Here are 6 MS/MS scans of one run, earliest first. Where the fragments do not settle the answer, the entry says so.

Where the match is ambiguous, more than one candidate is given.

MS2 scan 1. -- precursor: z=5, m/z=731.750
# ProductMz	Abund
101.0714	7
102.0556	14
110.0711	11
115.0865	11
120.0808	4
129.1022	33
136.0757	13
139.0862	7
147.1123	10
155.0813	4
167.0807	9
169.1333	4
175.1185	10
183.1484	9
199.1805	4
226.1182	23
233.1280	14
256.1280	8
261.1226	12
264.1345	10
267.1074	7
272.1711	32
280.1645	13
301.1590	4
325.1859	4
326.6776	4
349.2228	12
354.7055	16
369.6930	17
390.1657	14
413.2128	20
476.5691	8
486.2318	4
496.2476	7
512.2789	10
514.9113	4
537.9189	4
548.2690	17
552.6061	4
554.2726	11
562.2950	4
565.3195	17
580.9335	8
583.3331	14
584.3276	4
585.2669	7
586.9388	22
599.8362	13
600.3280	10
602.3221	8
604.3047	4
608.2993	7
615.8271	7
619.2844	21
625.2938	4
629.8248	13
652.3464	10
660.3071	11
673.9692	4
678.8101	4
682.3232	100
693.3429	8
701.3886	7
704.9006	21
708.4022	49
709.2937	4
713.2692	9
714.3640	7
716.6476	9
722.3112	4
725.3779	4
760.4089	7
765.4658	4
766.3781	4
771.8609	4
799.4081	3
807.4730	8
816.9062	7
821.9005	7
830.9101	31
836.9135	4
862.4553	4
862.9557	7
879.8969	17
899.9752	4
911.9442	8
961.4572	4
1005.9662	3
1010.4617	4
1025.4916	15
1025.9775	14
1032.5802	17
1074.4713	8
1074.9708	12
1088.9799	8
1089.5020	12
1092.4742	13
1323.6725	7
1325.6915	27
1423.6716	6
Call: GSRPGKS[+79.9663]PERSHVSSEPYEPIS[+79.9663]PPQVPVVHEK picked at isotope +1
Match confidence: 90%
Could also be: GSRPGKSPERS[+79.9663]HVSSEPYEPIS[+79.9663]PPQVPVVHEK picked at isotope +1 (confidence 5%)
These differ only in where the modification sits.
Modified residues: phosphorylation on S7 and phosphorylation on S22
Molecular formula: C153H243N45O55P2
Calculated mass: 3652.7076 Da
Source protein: Nuclear receptor corepressor 1 (NCOR1, O75376)
Explained peaks (first sequence): 147.1123 is y1; 413.2128 is y3; 512.2789 is y4; 708.4022 is y6; 354.7055 is y6++; 807.4730 is y7; 1032.5802 is y9; 565.3195 is y10++; 301.1590 is b3; 583.3331 is b6; 678.8101 is b12++; 771.8609 is b14++; 514.9113 is b14+++; 879.8969 is b16++; 586.9388 is b16+++; 619.2844 is b17+++; 1074.4713 is b19++; 716.6476 is b19+++; 129.1022 is y1-H2O; 599.8362 is y11-H3PO4++; 704.9006 is y13-H3PO4++; 652.3464 is b7-H3PO4; 326.6776 is b7-H3PO4++; 629.8248 is b12-H3PO4++; 766.3781 is b15-H3PO4++; 830.9101 is b16-H3PO4++; 1025.4916 is b19-H3PO4++; 325.1859 is PQV internal; 390.1657 is EPY internal; 562.2950 is PVVHE internal; 101.0714 is Q immonium; 102.0556 is E immonium; 110.0711 is H immonium; 136.0757 is Y immonium; 1074.9708 is b19++ iso1

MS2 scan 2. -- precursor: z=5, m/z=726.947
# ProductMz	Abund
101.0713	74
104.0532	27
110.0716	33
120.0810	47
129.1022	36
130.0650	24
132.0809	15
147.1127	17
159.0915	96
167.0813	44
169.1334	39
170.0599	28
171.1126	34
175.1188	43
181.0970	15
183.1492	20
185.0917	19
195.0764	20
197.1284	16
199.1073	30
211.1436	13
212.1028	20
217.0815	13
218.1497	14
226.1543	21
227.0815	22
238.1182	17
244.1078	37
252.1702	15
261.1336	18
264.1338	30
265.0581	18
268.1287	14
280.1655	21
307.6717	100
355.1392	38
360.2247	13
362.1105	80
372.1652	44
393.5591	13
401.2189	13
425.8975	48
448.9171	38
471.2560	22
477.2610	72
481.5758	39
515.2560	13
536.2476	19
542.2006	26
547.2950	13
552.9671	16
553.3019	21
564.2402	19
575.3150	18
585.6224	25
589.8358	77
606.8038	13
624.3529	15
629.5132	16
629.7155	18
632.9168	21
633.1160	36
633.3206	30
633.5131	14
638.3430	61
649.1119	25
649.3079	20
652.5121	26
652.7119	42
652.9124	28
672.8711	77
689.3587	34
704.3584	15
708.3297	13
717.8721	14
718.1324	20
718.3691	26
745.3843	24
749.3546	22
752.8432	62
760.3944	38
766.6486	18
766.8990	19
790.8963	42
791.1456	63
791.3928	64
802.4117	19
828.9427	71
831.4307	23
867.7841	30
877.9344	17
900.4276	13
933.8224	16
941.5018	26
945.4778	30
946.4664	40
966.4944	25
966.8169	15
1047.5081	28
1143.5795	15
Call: WGQPPS[+79.9663]PTPVPRPPDADPNTPS[+79.9663]PKPLEGRPER picked at isotope +1
Match confidence: 60%
Could also be: WGQPPSPT[+79.9663]PVPRPPDADPNTPS[+79.9663]PKPLEGRPER picked at isotope +1 (confidence 30%); anything else (confidence 10%)
These differ only in where the modification sits.
Source protein: Chromodomain-helicase-DNA-binding protein 4 (CHD4, Q14839)
Explained peaks (first sequence): 175.1188 is y1; 307.6717 is y5++; 477.2610 is y8++; 589.8358 is y10++; 393.5591 is y10+++; 481.5758 is y12+++; 515.2560 is y13+++; 877.9344 is y15++; 585.6224 is y15+++; 652.5121 is y29^5; 244.1078 is b2; 372.1652 is b3; 672.8711 is y12-H3PO4++; 828.9427 is y15-H3PO4++; 355.1392 is b3-NH3; 362.1105 is PPS[+79.9663] internal; 101.0713 is Q immonium; 159.0915 is W immonium; 652.7119 is y29^5 iso1; 652.9124 is y29^5 iso2

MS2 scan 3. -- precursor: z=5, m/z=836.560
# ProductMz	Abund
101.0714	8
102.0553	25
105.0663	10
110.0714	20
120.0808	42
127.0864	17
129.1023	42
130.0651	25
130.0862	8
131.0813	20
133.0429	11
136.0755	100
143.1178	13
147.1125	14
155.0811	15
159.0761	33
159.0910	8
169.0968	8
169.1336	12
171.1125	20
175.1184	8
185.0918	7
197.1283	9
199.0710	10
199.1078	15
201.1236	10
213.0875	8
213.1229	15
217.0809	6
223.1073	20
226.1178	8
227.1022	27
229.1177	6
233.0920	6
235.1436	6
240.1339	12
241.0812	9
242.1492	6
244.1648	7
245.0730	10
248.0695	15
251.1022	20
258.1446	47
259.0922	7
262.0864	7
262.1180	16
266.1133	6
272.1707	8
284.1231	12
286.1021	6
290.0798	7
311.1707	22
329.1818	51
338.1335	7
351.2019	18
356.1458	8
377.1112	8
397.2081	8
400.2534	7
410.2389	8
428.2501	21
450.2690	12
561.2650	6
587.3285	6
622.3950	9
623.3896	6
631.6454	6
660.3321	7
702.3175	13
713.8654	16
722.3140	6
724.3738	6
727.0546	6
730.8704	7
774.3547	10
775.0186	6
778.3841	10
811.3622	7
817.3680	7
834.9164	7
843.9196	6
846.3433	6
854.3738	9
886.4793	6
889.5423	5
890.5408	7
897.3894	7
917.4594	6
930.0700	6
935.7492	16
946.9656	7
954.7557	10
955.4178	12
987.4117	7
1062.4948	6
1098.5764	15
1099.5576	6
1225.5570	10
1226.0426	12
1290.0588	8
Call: SAVAVYSYSC[+57.0215]EGPEEES[+79.9663]EDDSHLEGRDPDIWHVGFK picked at isotope +2
Match confidence: 60%
Could also be: SAVAVYSYS[+79.9663]C[+57.0215]EGPEEESEDDSHLEGRDPDIWHVGFK picked at isotope +2 (confidence 10%); SAVAVYSYSC[+57.0215]EGPEEESEDDS[+79.9663]HLEGRDPDIWHVGFK picked at isotope +2 (confidence 10%); SAVAVYS[+79.9663]YSC[+57.0215]EGPEEESEDDSHLEGRDPDIWHVGFK picked at isotope +2 (confidence 10%); anything else (confidence 10%)
These differ only in where the modification sits.
Source protein: Alpha-ketoglutarate-dependent dioxygenase FTO (FTO, Q9C0B1)
Explained peaks (first sequence): 147.1125 is y1; 351.2019 is y3; 450.2690 is y4; 587.3285 is y5; 886.4793 is y7; 1098.5764 is y9; 713.8654 is y12++; 778.3841 is y13++; 834.9164 is y14++; 946.9656 is y16++; 631.6454 is y16+++; 987.4117 is y25+++; 159.0761 is b2; 258.1446 is b3; 329.1818 is b4; 428.2501 is b5; 129.1023 is y1-H2O; 130.0862 is y1-NH3; 1225.5570 is y21-H3PO4++; 1290.0588 is y22-H3PO4++; 240.1339 is b3-H2O; 311.1707 is b4-H2O; 410.2389 is b5-H2O; 660.3321 is b7-H2O; 131.0813 is a2; 400.2534 is a5; 127.0864 is GP-CO internal; 143.1178 is AV-CO internal; 155.0811 is GP internal; 171.1125 is AV internal; 185.0918 is DP-CO internal; 199.1078 is PE-CO internal; 201.1236 is DI-CO internal; 213.0875 is DP internal; 223.1073 is YS-CO internal; 227.1022 is PE internal; 229.1177 is DI internal; 233.0920 is YS-H2O internal; 241.0812 is EE-H2O internal; 242.1492 is AVA internal; 248.0695 is SC[+57.0215] internal; 251.1022 is YS internal; 259.0922 is EE internal; 262.0864 is C[+57.0215]E-CO internal; 266.1133 is EGP-H2O internal; 284.1231 is EGP internal; 290.0798 is C[+57.0215]E internal; 338.1335 is SYS internal; 356.1458 is PEE internal; 377.1112 is SC[+57.0215]E internal; 102.0553 is E immonium; 110.0714 is H immonium; 120.0808 is F immonium; 133.0429 is C(cam) immonium; 136.0755 is Y immonium; 159.0910 is W immonium

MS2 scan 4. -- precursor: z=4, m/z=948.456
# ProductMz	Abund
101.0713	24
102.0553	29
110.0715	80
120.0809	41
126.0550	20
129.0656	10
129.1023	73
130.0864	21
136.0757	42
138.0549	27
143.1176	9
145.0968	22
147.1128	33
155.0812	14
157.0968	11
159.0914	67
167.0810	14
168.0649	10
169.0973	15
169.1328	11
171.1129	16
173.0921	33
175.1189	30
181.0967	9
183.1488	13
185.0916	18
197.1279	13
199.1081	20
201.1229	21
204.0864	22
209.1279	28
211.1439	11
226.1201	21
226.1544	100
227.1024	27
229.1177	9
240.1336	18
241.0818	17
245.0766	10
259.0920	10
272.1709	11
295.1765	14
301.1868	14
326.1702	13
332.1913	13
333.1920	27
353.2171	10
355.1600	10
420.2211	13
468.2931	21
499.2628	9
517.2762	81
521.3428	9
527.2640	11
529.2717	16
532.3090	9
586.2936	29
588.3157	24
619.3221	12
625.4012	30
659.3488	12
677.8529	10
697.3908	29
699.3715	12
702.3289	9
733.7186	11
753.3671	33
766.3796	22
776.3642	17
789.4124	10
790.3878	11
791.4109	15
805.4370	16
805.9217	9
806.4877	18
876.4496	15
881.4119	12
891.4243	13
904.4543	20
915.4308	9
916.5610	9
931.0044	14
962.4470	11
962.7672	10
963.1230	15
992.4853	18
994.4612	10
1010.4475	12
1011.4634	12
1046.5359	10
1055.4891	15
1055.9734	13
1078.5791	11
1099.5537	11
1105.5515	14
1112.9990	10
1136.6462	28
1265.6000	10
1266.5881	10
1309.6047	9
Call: KPS[+79.9663]LIGLDPEQGHLNPMSYTQHC[+57.0215]ITTMAAPSWK picked at isotope +2
Match confidence: 50%
Could also be: KPS[+79.9663]LIGLDPEQGHLNPMSYTQ[+0.9840]HC[+57.0215]ITTMAAPSWK picked at isotope +1 (confidence 25%); KPS[+79.9663]LIGLDPEQGHLN[+0.9840]PMSYTQHC[+57.0215]ITTMAAPSWK picked at isotope +1 (confidence 10%)
A deamidated peptide is hard to tell from a heavier isotope of the unmodified one.
Source protein: Phosphatidylinositol 3,4,5-trisphosphate-dependent Rac exchanger 1 protein (PREX1, Q8TCU6)
Explained peaks (first sequence): 147.1128 is y1; 333.1920 is y2; 420.2211 is y3; 517.2762 is y4; 588.3157 is y5; 659.3488 is y6; 790.3878 is y7; 891.4243 is y8; 992.4853 is y9; 1265.6000 is y11; 1055.4891 is y18++; 962.4470 is y25+++; 226.1544 is b2; 619.3221 is b5; 904.4543 is b8; 129.1023 is y1-H2O; 130.0864 is y1-NH3; 499.2628 is y4-H2O; 209.1279 is b2-NH3; 295.1765 is b3-H3PO4; 521.3428 is b5-H3PO4; 806.4877 is b8-H3PO4; 677.8529 is b13-H3PO4++; 791.4109 is b15-H3PO4++; 240.1336 is AAP internal; 326.1702 is LDP internal; 355.1600 is PEQ internal; 101.0713 is Q immonium; 102.0553 is E immonium; 110.0715 is H immonium; 136.0757 is Y immonium; 159.0914 is W immonium

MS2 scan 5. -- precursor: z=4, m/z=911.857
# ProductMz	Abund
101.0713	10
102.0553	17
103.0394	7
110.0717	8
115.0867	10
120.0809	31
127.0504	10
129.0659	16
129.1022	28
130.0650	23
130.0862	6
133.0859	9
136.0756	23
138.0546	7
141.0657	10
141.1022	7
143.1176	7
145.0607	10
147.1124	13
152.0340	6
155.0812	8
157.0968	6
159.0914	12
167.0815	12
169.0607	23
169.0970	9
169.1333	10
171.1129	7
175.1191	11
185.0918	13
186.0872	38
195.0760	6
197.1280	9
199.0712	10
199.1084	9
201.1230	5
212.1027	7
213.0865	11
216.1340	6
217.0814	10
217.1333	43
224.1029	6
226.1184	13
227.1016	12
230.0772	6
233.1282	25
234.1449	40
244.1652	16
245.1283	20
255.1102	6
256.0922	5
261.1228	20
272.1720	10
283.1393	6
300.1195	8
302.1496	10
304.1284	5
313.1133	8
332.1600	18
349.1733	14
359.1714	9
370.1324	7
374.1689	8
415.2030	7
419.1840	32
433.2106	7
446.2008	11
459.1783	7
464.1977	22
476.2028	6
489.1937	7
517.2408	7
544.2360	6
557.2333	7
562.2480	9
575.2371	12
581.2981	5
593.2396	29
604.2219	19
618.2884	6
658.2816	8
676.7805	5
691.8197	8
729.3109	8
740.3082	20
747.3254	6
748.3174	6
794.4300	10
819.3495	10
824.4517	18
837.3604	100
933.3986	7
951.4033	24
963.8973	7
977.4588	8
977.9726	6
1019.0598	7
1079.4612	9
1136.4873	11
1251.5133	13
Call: GQPYATEWS[+79.9663]DDESGNPFGGSETN[+0.9840]GGANPFEDDSK picked at isotope +1
Match confidence: 90%
Modified residues: phosphorylation on S9 and deamidation on N23
Molecular formula: C150H208N39O66P
Calculated mass: 3642.3856 Da
Source protein: Protein kinase C and casein kinase substrate in neurons protein 1 (PACSIN1, Q9BY11)
Explained peaks: 147.1124 is y1; 234.1449 is y2; 349.1733 is y3; 464.1977 is y4; 593.2396 is y5; 740.3082 is y6; 837.3604 is y7; 419.1840 is y7++; 951.4033 is y8; 476.2028 is y8++; 1079.4612 is y10; 1136.4873 is y11; 1251.5133 is y12; 676.7805 is y13++; 963.8973 is y19++; 186.0872 is b2; 283.1393 is b3; 446.2008 is b4; 517.2408 is b5; 618.2884 is b6; 747.3254 is b7; 933.3986 is b8; 129.1022 is y1-H2O; 130.0862 is y1-NH3; 216.1340 is y2-H2O; 575.2371 is y5-H2O; 819.3495 is y7-H2O; 169.0607 is b2-NH3; 729.3109 is b7-H2O; 127.0504 is SG-H2O internal; 129.0659 is GA internal; 145.0607 is SG internal; 199.0712 is ES-H2O internal; 212.1027 is NP internal; 217.0814 is ES internal; 217.1333 is PF-CO internal; 226.1184 is QP internal; 230.0772 is N[+0.9840]GG internal; 233.1282 is PY-CO internal; 245.1283 is PF internal; 261.1228 is PY internal; 302.1496 is PFG internal; 332.1600 is PYA internal; 359.1714 is NPF internal; 374.1689 is PFE internal; 433.2106 is PYAT internal; 489.1937 is PFED internal; 562.2480 is PYATE internal; 604.2219 is PFEDD internal; 101.0713 is Q immonium; 102.0553 is E immonium; 120.0809 is F immonium; 136.0756 is Y immonium; 159.0914 is W immonium

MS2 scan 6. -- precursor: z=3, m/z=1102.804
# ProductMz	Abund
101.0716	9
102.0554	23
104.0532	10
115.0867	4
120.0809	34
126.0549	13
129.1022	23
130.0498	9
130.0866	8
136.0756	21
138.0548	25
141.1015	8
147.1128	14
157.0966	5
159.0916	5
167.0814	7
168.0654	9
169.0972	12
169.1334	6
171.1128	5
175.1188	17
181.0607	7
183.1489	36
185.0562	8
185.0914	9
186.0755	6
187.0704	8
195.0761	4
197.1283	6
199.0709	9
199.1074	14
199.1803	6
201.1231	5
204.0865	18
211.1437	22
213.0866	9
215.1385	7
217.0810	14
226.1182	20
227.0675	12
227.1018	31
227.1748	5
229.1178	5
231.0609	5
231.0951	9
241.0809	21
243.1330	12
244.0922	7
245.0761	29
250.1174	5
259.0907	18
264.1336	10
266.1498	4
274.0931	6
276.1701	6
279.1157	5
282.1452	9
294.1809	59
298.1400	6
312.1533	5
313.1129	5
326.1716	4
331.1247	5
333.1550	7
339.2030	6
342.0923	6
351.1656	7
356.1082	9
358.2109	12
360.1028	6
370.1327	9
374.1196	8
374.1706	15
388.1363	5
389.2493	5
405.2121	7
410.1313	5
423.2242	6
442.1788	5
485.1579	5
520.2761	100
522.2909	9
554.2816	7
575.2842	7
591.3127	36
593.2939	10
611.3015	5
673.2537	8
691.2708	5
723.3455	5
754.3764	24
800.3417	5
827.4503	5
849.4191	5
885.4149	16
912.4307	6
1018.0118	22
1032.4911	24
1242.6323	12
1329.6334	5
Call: LES[+79.9663]PTTPLLDDMDGSQDS[+79.9663]PIFMYAPEFK picked at isotope +2
Match confidence: 45%
Could also be: LES[+79.9663]PTTPLLDDMDGS[+79.9663]QDSPIFMYAPEFK picked at isotope +2 (confidence 25%); LES[+79.9663]PTT[+79.9663]PLLDDMDGSQDSPIFMYAPEFK picked at isotope +2 (confidence 10%); anything else (confidence 20%)
These differ only in where the modification sits.
Explained peaks (first sequence): 147.1128 is y1; 294.1809 is y2; 423.2242 is y3; 520.2761 is y4; 591.3127 is y5; 754.3764 is y6; 885.4149 is y7; 1242.6323 is y10; 243.1330 is b2; 410.1313 is b3; 1032.4911 is b9; 129.1022 is y1-H2O; 130.0866 is y1-NH3; 276.1701 is y2-H2O; 405.2121 is y3-H2O; 312.1533 is b3-H3PO4; 611.3015 is b6-H3PO4; 691.2708 is b6-H2O; 215.1385 is a2; 298.1400 is APE internal; 313.1129 is SQD-H2O internal; 331.1247 is SQD internal; 358.2109 is PIF internal; 374.1706 is PEF internal; 442.1788 is FMY internal; 554.2816 is PLLDD internal; 101.0716 is Q immonium; 102.0554 is E immonium; 104.0532 is M immonium; 120.0809 is F immonium; 136.0756 is Y immonium

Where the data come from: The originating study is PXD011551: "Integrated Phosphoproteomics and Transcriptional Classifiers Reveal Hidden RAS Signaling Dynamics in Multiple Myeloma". organism=Homo sapiens. Sample details: health: multiple myeloma; strain: AMO-1; extract: phosphopeptide enrichment (Fe3+-IMAC). Proteins were cut into peptides with trypsin. MS/MS on Q Exactive Plus, fragmentation by HCD.